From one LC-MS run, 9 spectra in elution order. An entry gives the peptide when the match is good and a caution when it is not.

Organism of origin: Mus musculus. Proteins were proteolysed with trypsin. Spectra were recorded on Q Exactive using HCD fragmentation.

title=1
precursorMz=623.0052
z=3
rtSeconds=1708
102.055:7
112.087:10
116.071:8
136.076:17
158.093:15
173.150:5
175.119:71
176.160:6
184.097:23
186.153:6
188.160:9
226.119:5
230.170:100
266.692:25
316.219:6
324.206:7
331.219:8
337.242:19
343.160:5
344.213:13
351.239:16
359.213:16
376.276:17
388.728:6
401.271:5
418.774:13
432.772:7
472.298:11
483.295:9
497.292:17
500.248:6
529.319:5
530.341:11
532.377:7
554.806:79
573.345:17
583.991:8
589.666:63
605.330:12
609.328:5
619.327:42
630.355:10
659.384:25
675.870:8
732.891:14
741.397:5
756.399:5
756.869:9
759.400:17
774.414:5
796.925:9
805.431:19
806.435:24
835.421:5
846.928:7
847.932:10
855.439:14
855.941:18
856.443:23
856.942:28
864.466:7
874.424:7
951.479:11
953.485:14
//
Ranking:
1. [TMT6plex]-NK[TMT6plex]YEDEINK[Succinyl]R (prob. 90%)
Mods: a TMT 6/10/11-plex tag on the N-terminus, a TMT 6/10/11-plex tag on K2 and succinylation on K9; Elemental formula: C75[13C]8H133N19[15N]2O27; Theoretical neutral mass: 1865.9889 Da; Explained intensity: 45%; Neutral mass: 1865.994 Da
Interpreted peaks: 230.170 [intact tag], 554.806 [b5++], 175.119 [y1], 619.327 [b6++], 759.400 [y5], 497.292 [b4++], 136.076 [immonium Y], 351.239 [b2++], 158.093 [y1-NH3], 732.891 [b8++], 344.213 [b1], 112.087 [immonium R-NH3], 630.355 [y4], 675.870 [b7++], 874.424 [y6], 432.772 [b3++], 102.055 [immonium E], 500.248 [y3-NH3], 316.219 [a1], 741.397 [y5-H2O]

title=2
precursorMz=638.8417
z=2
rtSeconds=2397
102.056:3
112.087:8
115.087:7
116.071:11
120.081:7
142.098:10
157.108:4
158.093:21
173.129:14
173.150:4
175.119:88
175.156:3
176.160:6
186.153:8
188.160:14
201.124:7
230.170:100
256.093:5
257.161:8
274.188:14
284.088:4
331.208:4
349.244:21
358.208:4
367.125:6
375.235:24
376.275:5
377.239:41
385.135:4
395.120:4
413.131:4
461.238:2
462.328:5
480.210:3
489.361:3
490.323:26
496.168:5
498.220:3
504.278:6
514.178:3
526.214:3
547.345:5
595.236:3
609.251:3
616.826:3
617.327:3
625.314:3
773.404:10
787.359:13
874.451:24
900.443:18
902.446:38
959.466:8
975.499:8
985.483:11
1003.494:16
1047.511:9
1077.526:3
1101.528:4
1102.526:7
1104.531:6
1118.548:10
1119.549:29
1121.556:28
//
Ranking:
1. [TMT6plex]-FLGD[Dehydrated]EETVR (prob. 80%)
2. [TMT6plex]-FLGDE[Dehydrated]ETVR (prob. 10%)
Localization is not certain.
Neutral mass: 1275.669 Da
Interpreted peaks, assuming the first: 230.170 [intact tag], 175.119 [y1], 377.239 [b1], 902.446 [b6], 490.323 [b2], 375.235 [y3], 874.451 [a6], 349.244 [a1], 158.093 [y1-NH3], 900.443 [y8], 1003.494 [b7], 173.129 [internal TV-CO], 274.188 [y2], 787.359 [y7], 985.483 [b7-H2O], 773.404 [b5], 975.499 [a7], 112.087 [immonium R-NH3], 257.161 [y2-NH3], 201.124 [internal TV], 120.081 [immonium F], 504.278 [y4], 547.345 [b3], 462.328 [a2], 157.108 [y1-H2O], 284.088 [internal GD[Dehydrated]E], 413.131 [internal GD[Dehydrated]EE], 358.208 [y3-NH3], 102.056 [immonium E]

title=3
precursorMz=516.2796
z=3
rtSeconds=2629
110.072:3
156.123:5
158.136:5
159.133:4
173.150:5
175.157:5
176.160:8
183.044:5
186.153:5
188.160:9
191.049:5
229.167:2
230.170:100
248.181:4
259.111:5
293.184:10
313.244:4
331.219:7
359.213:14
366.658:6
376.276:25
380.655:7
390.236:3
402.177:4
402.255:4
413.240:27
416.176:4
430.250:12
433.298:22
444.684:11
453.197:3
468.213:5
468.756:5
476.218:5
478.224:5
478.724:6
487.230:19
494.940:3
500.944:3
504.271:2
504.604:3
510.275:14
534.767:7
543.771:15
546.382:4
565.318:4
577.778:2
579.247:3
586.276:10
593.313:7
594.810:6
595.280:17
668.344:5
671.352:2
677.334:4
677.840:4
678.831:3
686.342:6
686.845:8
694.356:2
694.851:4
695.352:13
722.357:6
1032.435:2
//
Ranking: no confident match
Neutral mass: 1545.817 Da

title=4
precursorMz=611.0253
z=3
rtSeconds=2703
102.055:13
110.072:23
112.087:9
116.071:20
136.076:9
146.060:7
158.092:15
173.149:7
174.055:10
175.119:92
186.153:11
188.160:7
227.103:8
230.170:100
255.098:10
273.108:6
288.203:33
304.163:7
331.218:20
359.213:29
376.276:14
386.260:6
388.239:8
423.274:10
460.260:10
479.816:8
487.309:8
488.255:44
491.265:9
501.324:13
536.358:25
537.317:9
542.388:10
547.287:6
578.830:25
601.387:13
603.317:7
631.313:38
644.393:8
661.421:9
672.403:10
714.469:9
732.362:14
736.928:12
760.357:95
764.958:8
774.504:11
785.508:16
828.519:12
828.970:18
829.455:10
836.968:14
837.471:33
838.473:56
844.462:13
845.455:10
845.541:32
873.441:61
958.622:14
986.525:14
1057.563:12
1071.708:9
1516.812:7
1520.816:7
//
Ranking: none found
Neutral mass: 1830.054 Da

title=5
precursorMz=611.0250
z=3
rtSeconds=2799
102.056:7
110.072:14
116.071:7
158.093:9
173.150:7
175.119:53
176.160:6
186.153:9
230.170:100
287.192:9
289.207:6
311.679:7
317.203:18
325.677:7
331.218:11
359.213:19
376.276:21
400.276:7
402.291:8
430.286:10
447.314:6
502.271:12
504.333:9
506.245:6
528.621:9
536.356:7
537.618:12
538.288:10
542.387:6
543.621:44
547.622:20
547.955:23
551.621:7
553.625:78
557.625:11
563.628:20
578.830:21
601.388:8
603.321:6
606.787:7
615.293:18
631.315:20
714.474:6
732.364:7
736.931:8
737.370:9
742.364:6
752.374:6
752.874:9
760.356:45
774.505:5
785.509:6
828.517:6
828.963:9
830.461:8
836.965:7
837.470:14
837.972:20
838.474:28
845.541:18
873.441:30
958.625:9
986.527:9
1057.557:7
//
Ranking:
1. [TMT6plex]-EE[Methyl]EELIALK[TMT6plex]ER (prob. 90%)
Mods: a TMT 6/10/11-plex tag on the N-terminus, methylation on E2 and a TMT 6/10/11-plex tag on K9; Elemental formula: C75[13C]8H141N17[15N]2O26; Theoretical neutral mass: 1830.0504 Da; Explained intensity: 41%; Source protein: Troponin T, fast skeletal muscle (Tnnt3, Q9QZ47); Species: Mus musculus; Neutral mass: 1830.053 Da
Interpreted peaks: 230.170 [intact tag], 175.119 [y1], 760.356 [b4], 873.441 [b5], 631.315 [b3], 359.213 [b1], 845.541 [y5], 502.271 [b2], 331.218 [y3++], 986.527 [b6], 958.625 [y6], 158.093 [y1-NH3], 736.931 [y10++], 1057.557 [b7], 102.056 [immonium E], 536.356 [y7++], 732.364 [a4], 603.321 [a3], 542.387 [internal ALK[TMT6plex]], 828.517 [y5-NH3], 774.505 [y4]

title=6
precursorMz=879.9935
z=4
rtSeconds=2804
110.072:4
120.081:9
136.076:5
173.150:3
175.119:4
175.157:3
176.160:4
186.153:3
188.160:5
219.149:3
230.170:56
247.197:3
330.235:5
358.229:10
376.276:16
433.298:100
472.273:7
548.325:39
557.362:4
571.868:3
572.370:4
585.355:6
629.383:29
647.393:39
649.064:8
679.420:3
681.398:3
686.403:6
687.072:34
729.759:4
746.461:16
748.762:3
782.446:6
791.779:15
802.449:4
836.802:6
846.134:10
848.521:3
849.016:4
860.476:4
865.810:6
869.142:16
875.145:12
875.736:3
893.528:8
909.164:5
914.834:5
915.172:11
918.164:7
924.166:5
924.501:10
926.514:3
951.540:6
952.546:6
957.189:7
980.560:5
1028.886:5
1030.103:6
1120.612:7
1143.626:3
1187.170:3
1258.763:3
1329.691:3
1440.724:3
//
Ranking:
1. [TMT6plex]-QNLTVK[TMT6plex]DVTK[TMT6plex]EDQGEYSFVVDGK[TMT6plex] picked at isotope +1 (prob. 99%)
Mods: a TMT 6/10/11-plex tag on the N-terminus, a TMT 6/10/11-plex tag on K6, a TMT 6/10/11-plex tag on K10 and a TMT 6/10/11-plex tag on K23; Elemental formula: C145[13C]16H259N33[15N]4O49; Theoretical neutral mass: 3514.9331 Da; Explained intensity: 76%; Source protein: Titin (Ttn, A2ASS6); Species: Mus musculus; Neutral mass: 3515.945 Da (M+1 peak)
Interpreted peaks: 433.298 [y2], 230.170 [intact tag], 647.393 [y4], 548.325 [y3], 687.072 [b12+++], 629.383 [b7++], 376.276 [y1], 746.461 [y5], 791.779 [b15+++], 875.145 [b17+++], 846.134 [b16+++], 924.501 [b18+++ M+1], 358.229 [b1], 120.081 [immonium F], 893.528 [y6], 957.189 [b19+++], 472.273 [b2], 1030.103 [b12++], 585.355 [b3], 686.403 [b4], 980.560 [y7], 330.235 [a1], 136.076 [immonium Y], 924.166 [b18+++], 729.759 [b13+++], 572.370 [b6++ M+1], 557.362 [a3], 1143.626 [y8], 571.868 [b6++], 1440.724 [y11-NH3], 748.762 [b14+++], 1187.170 [b15++], 1329.691 [y10]

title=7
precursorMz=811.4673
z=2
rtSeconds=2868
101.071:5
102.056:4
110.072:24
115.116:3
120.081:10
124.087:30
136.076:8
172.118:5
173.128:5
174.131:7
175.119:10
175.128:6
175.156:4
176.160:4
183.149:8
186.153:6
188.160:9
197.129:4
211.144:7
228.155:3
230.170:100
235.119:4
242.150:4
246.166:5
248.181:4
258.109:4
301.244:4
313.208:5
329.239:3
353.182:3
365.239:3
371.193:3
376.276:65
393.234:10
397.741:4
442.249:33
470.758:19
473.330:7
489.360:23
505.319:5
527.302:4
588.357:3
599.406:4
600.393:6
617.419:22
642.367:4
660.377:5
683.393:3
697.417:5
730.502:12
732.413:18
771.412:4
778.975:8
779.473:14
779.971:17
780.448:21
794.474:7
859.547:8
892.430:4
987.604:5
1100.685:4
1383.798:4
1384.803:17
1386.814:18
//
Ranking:
1. [TMT6plex]-M[Dioxidation]ELQEIQLK[TMT6plex] (prob. 45%)
2. [TMT6plex]-M[Dioxidation]EIQEIQLK[TMT6plex] (prob. 45%)
These differ only by I and L, which have the same mass.
Neutral mass: 1620.920 Da
Interpreted peaks, assuming the first: 230.170 [intact tag], 376.276 [y1], 489.360 [y2], 617.419 [y3], 730.502 [y4], 859.547 [y5], 600.393 [y3-NH3], 987.604 [y6], 101.071 [immonium Q], 892.430 [b5], 102.056 [immonium E], 1100.685 [y7], 599.406 [y3-H2O], 353.182 [internal ELQ-H2O], 371.193 [internal ELQ]

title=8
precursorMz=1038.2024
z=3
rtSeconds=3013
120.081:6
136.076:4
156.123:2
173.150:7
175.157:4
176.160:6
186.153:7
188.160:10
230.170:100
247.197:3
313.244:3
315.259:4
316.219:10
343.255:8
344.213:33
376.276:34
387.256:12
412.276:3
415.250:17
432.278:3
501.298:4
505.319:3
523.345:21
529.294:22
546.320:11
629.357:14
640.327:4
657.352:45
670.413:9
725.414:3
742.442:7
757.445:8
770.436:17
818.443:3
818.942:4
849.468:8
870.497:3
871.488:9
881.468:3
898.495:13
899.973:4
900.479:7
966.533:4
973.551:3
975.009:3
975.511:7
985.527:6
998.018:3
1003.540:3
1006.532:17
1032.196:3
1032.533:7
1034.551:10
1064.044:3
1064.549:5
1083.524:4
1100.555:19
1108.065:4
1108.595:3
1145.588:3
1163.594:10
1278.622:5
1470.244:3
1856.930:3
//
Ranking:
1. [TMT6plex]-NANQIQSDNVYK[TMT6plex]DEYNSFFK[TMT6plex] picked at isotope +1 (prob. 85%)
2. [TMT6plex]-NANQIQSDN[Deamidated]VYK[TMT6plex]DEYNSFFK[TMT6plex] (prob. 5%)
The 1 Da shift has two readings: isotope or deamidation.
Mods: a TMT 6/10/11-plex tag on the N-terminus, a TMT 6/10/11-plex tag on K12 and a TMT 6/10/11-plex tag on K20; Elemental formula: C131[13C]12H214N31[15N]3O43; Theoretical neutral mass: 3110.5918 Da; Explained intensity: 83%; Source protein: Nebulin (Neb, A0A571BF58); Species: Mus musculus; Neutral mass: 3111.585 Da (M+1 peak)
Interpreted peaks, assuming the first: 230.170 [intact tag], 657.352 [b4], 376.276 [y1], 344.213 [b1], 529.294 [b3], 523.345 [y2], 1100.555 [b8], 415.250 [b2], 1006.532 [y12++], 770.436 [b5], 629.357 [a4], 898.495 [b6], 387.256 [a2], 316.219 [a1], 1163.594 [y7], 1034.551 [y6], 871.488 [y5], 670.413 [y3], 757.445 [y4], 975.511 [b13++ M+1], 900.479 [y10++ M+1], 742.442 [a5], 1032.533 [prec-NH3+++ M+1], 120.081 [immonium F], 985.527 [b7], 1278.622 [y8], 1064.549 [y13++ M+1], 899.973 [y10++], 818.942 [y9++ M+1], 640.327 [b4-NH3], 501.298 [a3], 136.076 [immonium Y], 1083.524 [b8-NH3], 818.443 [y9++], 975.009 [b13++], 998.018 [y12-NH3++], 1145.588 [y7-H2O], 870.497 [a6], 1064.044 [y13++], 1032.196 [prec-NH3+++], 881.468 [b6-NH3]

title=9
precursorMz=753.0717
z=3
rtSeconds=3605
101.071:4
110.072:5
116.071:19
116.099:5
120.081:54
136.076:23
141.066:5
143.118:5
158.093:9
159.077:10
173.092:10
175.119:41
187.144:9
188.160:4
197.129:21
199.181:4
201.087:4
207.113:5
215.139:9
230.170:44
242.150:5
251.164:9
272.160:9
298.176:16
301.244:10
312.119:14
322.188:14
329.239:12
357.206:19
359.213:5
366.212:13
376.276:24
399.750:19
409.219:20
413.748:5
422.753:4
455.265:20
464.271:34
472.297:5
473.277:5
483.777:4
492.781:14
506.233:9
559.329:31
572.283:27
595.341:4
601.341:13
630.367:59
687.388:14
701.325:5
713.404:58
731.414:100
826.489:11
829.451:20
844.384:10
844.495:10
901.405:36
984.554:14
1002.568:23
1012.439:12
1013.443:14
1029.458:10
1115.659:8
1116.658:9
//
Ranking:
1. [TMT6plex]-VTEATITGLIQGE[Methyl]EYSFR (prob. 85%)
Mods: a TMT 6/10/11-plex tag on the N-terminus and methylation on E13; Elemental formula: C98[13C]4H162N23[15N]O33; Theoretical neutral mass: 2256.1841 Da; Explained intensity: 71%; Source protein: Titin (Ttn, A2ASS6); Species: Mus musculus; Neutral mass: 2256.193 Da
Interpreted peaks: 731.414 [b5], 630.367 [b4], 713.404 [b5-H2O], 120.081 [immonium F], 230.170 [intact tag], 175.119 [y1], 901.405 [y7], 559.329 [b3], 572.283 [y4], 136.076 [immonium Y], 1002.568 [b8], 197.129 [internal TI-H2O], 409.219 [y3], 1013.443 [y8-NH3 M+1], 322.188 [y2], 984.554 [b8-H2O], 329.239 [b1], 1012.439 [y8-NH3], 826.489 [b6-H2O], 844.495 [b6], 1029.458 [y8], 301.244 [a1], 173.092 [internal AT], 159.077 [internal TG], 844.384 [y6], 272.160 [internal ITG], 506.233 [y8-H2O++], 187.144 [internal TI-CO], 1116.658 [b9 M+1], 215.139 [internal TI], 158.093 [y1-NH3], 1115.659 [b9], 141.066 [internal TG-H2O], 242.150 [internal IQ], 701.325 [y5], 201.087 [internal EA], 101.071 [immonium Q]